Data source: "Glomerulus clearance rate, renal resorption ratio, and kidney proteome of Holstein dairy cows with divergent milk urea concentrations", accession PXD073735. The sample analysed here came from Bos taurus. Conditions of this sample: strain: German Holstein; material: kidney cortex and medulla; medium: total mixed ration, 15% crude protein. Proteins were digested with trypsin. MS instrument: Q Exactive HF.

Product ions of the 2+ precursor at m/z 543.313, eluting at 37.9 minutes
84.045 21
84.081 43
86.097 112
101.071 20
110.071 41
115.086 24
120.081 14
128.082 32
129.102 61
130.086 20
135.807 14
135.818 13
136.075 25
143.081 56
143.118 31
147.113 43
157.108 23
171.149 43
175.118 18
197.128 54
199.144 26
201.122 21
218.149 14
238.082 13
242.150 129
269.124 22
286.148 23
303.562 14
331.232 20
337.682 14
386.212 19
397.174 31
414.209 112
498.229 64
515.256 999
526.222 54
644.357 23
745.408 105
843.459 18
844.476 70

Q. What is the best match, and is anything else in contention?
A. {"AAVVTTPDIAK": 0.99}

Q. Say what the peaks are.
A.
84.081	immonium K-NH3
86.097	immonium L/I
115.086	a(2)
129.102	y(1)-H2O
130.086	y(1)-NH3
143.081	b(2)
147.113	y(1)
201.122	y(2)-NH3
218.149	y(2)
242.150	b(3)
331.232	y(3)
644.357	y(6)
745.408	y(7)
844.476	y(8)